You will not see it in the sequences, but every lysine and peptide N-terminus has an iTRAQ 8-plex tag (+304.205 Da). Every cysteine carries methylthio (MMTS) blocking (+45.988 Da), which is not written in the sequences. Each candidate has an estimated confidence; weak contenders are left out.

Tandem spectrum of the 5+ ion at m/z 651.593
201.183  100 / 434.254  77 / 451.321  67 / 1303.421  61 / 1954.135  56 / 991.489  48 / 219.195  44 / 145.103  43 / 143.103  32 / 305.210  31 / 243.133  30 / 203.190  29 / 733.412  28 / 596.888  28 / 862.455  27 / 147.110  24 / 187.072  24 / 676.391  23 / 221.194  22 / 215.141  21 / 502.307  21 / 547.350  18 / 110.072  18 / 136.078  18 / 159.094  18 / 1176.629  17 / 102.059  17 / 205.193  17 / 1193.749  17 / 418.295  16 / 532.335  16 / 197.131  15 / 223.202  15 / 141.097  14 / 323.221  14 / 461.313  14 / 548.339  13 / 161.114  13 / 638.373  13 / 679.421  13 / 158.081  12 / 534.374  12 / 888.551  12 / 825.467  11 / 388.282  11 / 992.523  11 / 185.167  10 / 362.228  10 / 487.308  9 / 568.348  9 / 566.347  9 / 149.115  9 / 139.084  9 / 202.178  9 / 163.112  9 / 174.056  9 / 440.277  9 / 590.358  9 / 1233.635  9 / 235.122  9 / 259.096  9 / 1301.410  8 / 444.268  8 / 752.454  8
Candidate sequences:
* EIEGEEIEIVLAKPPDKK (strong)
Modifications: only the fixed ones | Formula: C119[13C]28H249N33[15N]4O43 | Monoisotopic mass: 3252.9256 Da | From protein: Heterogeneous nuclear ribonucleoprotein R (HNRNPR, O43390) | Location: 398-415 | Species: Homo sapiens | Neutral mass: 3252.929 Da | Order not shown by the fragments: I7-E8, I9-K13, P14-K17
Annotated peaks: 434.254 -> b_1 | 451.321 -> y_1 | 991.489 -> b_6 | 733.412 -> b_4 | 596.888 -> y_5++ | 862.455 -> b_5 | 676.391 -> b_3 | 547.350 -> b_2 | 1233.635 -> b_8

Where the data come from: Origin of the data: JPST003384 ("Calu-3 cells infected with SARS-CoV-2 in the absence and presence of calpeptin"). The sample is from Homo sapiens. The sample: strain: Calu-3; material: cells. Protein cleavage by trypsin. Source instrument: TripleTOF 5600.